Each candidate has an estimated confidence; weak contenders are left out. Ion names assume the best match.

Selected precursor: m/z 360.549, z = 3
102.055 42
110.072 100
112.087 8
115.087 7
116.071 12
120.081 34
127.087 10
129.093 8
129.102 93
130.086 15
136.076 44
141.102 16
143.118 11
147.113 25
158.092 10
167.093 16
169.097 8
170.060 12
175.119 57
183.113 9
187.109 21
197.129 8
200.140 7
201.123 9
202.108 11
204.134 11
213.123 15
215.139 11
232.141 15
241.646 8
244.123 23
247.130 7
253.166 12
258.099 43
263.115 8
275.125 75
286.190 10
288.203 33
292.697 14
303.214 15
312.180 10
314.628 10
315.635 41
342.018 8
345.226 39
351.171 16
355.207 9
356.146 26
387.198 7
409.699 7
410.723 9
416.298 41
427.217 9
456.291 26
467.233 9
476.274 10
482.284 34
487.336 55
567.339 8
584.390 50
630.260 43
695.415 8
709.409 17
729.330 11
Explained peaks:
* 175.119 = y1
* 288.203 = y2
* 482.284 = y3
* 241.646 = y3++
* 709.409 = y5
* 355.207 = y5++
* 476.274 = y7++
* 158.092 = y1-NH3
* 410.723 = y6-H2O++
* 102.055 = imm. E
* 110.072 = imm. H
* 112.087 = imm. R-NH3
Top candidate: KIENIH(cam)IR
Confidence: moderate
Precursor neutral mass: 1078.625 Da

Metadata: Organism: Equus caballus. The study examines how the proteome and transcriptome of the equine embryo change during maternal recognition of pregnancy. Embryos were collected by uterine flushing from mares on days 10 to 13 after ovulation, and proteins were compared mainly between small (≤5 mm) and large (≥7 mm) embryos. Experimental condition: material: embryo (conceptus). Digestion protease: trypsin. The fragmentation method was HCD, and the measurements were made on Q Exactive HF.